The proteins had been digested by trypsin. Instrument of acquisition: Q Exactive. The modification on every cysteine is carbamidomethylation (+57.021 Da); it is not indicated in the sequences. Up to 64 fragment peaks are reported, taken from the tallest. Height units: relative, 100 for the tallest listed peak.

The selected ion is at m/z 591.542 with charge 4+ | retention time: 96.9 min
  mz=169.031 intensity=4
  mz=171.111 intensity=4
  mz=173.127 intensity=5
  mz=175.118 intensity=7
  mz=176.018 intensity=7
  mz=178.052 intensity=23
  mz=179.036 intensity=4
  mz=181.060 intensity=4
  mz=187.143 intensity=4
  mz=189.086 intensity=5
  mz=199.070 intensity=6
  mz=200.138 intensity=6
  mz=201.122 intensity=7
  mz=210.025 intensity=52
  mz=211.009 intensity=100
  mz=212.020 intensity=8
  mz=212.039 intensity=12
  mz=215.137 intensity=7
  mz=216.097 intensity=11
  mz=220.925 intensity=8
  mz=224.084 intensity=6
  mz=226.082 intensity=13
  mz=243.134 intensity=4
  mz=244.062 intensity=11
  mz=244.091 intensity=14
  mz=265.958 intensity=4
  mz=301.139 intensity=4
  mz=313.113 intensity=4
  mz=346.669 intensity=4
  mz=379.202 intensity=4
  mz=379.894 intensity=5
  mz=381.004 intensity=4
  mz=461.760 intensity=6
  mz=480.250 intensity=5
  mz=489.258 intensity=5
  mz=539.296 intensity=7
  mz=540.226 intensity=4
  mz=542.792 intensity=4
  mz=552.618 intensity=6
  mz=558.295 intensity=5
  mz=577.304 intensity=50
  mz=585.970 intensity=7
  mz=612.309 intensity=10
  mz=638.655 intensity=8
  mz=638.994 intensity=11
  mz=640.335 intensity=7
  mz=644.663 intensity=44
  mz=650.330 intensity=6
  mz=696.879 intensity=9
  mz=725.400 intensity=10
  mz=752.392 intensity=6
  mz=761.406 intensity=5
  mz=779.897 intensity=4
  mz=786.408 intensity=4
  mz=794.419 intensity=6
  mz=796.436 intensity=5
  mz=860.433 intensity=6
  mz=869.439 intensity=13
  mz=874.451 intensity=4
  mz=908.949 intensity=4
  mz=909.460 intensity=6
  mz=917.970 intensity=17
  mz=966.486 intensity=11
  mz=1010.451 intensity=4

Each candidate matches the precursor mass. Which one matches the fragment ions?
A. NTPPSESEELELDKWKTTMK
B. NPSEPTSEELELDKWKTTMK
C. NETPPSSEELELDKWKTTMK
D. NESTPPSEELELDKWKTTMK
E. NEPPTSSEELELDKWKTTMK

D = NESTPPSEELELDKWKTTMK.

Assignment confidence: very high
Assignments: 216.097 = a2, 226.082 = b2-H2O, 244.091 = b2, 313.113 = b3-H2O, 379.202 = y3, 461.760 = y7^2+, 480.250 = y4, 540.226 = internal PPSEE, 612.309 = y15^3+, 640.335 = y10^2+, 644.663 = y16^3+, 696.879 = y11^2+, 752.392 = y12-H2O^2+, 761.406 = y12^2+, 794.419 = y6, 860.433 = y14-H2O^2+, 869.439 = y14^2+, 908.949 = y15-H2O^2+, 909.460 = y15-NH3^2+, 917.970 = y15^2+, 966.486 = y16^2+